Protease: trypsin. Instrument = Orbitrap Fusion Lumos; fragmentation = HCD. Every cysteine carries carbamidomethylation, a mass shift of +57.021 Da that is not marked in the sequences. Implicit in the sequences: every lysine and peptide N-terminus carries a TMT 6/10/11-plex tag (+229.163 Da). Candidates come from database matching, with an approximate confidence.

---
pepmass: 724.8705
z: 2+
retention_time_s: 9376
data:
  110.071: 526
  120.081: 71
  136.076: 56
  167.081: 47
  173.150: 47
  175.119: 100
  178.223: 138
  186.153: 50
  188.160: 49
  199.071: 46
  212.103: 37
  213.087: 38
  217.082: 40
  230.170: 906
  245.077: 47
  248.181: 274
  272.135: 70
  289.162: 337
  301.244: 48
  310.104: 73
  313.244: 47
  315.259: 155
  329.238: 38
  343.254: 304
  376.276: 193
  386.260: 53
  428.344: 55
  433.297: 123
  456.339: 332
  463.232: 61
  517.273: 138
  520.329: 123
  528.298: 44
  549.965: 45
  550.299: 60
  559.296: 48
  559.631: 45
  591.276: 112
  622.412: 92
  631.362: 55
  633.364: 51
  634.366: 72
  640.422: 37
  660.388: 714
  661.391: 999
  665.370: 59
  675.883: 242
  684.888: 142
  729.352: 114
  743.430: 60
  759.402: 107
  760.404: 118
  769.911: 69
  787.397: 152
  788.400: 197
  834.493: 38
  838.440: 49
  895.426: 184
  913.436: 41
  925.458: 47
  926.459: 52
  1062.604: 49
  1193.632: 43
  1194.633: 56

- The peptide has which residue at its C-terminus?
  Arginine, written R.

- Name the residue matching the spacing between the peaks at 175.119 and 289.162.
  Peak-to-peak difference 114.043; matches asparagine (N), residue mass 114.043.

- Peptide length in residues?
  10 residues.

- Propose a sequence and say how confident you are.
  ILPS[+79.9663]PDLDNR (confidence 99%)

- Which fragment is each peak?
  175.119: y1, 230.170: whole tag, 272.135: y2-NH3, 289.162: y2, 315.259: a1, 343.254: b1, 428.344: a2, 456.339: b2, 517.273: y4, 622.412: b4-H3PO4, 675.883: p-H3PO4 2+, 729.352: y6, 834.493: b6-H3PO4, 895.426: y8-H3PO4, 1062.604: b8-H3PO4